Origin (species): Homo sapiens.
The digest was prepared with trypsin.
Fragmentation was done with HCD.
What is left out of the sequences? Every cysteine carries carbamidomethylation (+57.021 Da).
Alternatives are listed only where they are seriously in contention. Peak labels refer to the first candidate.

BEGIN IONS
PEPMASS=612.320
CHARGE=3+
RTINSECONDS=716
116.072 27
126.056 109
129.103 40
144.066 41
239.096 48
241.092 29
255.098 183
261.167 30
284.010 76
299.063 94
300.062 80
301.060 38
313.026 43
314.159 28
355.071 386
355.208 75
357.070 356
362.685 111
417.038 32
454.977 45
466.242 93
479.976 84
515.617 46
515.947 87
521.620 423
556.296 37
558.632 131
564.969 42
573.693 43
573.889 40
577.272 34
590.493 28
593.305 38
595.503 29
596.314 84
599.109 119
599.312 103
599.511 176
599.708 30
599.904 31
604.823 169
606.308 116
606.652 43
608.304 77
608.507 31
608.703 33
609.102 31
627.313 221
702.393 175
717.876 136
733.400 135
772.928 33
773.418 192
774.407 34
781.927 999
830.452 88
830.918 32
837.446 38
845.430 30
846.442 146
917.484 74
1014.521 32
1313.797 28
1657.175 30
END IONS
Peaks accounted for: 702.393: y6, 830.452: y7, 917.484: y8, 556.296: y10²⁺, 604.823: y11²⁺, 733.400: y13²⁺, 781.927: y14²⁺, 521.620: y14³⁺, 846.442: y15²⁺, 144.066: b1, 627.313: b5, 314.159: b5²⁺, 362.685: b6²⁺, 129.103: y1-H2O, 596.314: y11-NH3²⁺, 772.928: y14-H2O²⁺, 773.418: y14-NH3²⁺, 837.446: y15-H2O²⁺, 255.098: b2-H2O, 116.072: a1, 606.308: precursor-H2O³⁺, 606.652: precursor-NH3³⁺, 355.208: internal-PTR
Putative peptide: [+42.0106]-TEPTRPPPSQSSRPQK - very high
Modified residues: acetylation on the N-terminus | Formula: C77H127N25O27 | Cleavages seen: 8 of 15 | Taxon: Homo sapiens | Neutral mass: 1833.938 Da | Order not fixed by the main ion series: T4-R5, S11-K16